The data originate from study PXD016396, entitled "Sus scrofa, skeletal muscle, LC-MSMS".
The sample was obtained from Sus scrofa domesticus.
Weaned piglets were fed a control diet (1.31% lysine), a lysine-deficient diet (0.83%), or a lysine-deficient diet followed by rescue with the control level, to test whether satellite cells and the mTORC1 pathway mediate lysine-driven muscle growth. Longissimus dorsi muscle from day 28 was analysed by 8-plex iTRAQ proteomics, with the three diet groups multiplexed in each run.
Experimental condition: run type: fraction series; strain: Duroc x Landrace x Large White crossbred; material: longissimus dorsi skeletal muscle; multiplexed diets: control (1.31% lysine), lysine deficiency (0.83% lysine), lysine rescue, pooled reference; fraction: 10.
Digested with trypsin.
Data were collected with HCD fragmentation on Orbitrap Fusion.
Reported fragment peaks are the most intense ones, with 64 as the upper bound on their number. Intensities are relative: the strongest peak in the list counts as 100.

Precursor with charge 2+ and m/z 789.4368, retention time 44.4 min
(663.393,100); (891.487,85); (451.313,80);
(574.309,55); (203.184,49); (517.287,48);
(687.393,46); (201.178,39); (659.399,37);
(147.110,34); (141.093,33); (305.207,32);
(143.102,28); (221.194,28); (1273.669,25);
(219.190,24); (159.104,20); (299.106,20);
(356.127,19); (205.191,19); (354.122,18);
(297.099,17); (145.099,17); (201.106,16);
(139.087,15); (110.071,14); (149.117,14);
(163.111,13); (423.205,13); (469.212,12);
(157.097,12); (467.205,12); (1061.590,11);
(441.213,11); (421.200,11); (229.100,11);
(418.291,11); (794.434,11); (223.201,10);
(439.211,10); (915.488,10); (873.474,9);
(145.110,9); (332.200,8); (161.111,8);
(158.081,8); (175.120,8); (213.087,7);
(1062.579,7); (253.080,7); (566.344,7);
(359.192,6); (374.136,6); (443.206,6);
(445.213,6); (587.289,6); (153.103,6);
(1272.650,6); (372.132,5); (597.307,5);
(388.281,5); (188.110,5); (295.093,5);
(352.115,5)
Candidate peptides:
  [+304.2054]-PDGIPMPDK[+304.2054] (prob. 99%)
Modifications: an iTRAQ 8-plex tag on the N-terminus and an iTRAQ 8-plex tag on K9; Error: -9.7 ppm
Peak identities: 451.313 (y1); 517.287 (b2); 566.344 (y2); 574.309 (b3); 659.399 (a4); 663.393 (y3); 687.393 (b4); 794.434 (y4); 873.474 (y5-H2O); 891.487 (y5); 915.488 (b6); 1061.590 (y7)